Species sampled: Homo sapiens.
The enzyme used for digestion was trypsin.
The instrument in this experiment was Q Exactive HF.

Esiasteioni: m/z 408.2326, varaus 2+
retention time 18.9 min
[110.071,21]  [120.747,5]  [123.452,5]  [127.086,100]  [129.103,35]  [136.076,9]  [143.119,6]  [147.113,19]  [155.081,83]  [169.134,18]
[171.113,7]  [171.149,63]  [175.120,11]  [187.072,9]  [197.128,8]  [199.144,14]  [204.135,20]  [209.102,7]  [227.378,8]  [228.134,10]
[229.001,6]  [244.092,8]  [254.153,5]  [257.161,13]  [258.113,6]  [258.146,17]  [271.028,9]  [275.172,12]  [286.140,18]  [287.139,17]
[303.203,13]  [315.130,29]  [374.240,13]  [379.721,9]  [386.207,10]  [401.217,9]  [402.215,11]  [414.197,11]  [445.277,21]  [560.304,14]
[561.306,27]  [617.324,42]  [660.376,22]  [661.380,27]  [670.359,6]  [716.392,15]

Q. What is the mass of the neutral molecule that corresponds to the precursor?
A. 814.451 Da, calculated as (m/z − 1.00728) × 2.

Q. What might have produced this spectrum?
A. VVGDAAVGK
Confidence in the match: 99%

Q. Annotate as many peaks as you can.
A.
129.103,y1-18
147.113,y1
171.149,a2
199.144,b2
204.135,y2
228.134,AVG internal
244.092,GDA internal
303.203,y3
315.130,GDAA internal
374.240,y4
445.277,y5
560.304,y6
617.324,y7
716.392,y8

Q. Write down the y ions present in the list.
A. y1, y2, y3, y4, y5, y6, y7 and y8.

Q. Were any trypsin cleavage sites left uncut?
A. None.

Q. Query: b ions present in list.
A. b2.

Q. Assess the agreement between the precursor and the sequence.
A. The calculated value is m/z 408.2347, and the resulting error is -5.2 ppm.